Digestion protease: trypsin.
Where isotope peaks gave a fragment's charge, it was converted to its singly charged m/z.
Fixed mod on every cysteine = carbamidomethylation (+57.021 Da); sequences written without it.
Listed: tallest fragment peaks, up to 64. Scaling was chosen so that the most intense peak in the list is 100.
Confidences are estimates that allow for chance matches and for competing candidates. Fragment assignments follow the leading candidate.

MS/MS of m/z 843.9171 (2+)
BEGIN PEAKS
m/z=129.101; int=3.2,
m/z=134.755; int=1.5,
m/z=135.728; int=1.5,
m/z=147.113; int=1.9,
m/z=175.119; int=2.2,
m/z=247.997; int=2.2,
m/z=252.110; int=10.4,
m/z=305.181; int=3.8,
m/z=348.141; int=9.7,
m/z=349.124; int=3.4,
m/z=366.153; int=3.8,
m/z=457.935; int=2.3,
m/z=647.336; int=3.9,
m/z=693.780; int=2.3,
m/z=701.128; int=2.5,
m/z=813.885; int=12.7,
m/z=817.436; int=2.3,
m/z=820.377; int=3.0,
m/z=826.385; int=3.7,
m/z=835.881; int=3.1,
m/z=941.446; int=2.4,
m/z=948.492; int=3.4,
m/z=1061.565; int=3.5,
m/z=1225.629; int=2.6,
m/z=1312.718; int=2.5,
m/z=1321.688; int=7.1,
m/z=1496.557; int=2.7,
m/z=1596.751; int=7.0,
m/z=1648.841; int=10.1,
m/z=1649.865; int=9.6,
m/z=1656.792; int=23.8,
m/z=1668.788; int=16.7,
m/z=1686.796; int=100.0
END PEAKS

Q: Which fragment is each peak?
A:
* 147.113 = y1
* 305.181 = y3
* 647.336 = y6
* 817.436 = y8
* 948.492 = y9
* 1061.565 = y10
* 1321.688 = y12
* 252.110 = b2
* 366.153 = b3
* 941.446 = b8
* 129.101 = y1-H2O
* 348.141 = b3-H2O
* 349.124 = b3-NH3

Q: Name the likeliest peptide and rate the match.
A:
  HNNPYIMAVLNDGTK	firm

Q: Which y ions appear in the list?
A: y1, y3, y6, y8, y9, y10 and y12.

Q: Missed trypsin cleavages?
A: None.

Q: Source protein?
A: Protein ERGIC-53 (LOC118279868, A0A9R0F399, Spodoptera frugiperda), residues 145 to 159 (other genes whose proteins hold it: 2).

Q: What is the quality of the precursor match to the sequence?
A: Since the calculated m/z is 843.9170, the error works out to +0.1 ppm.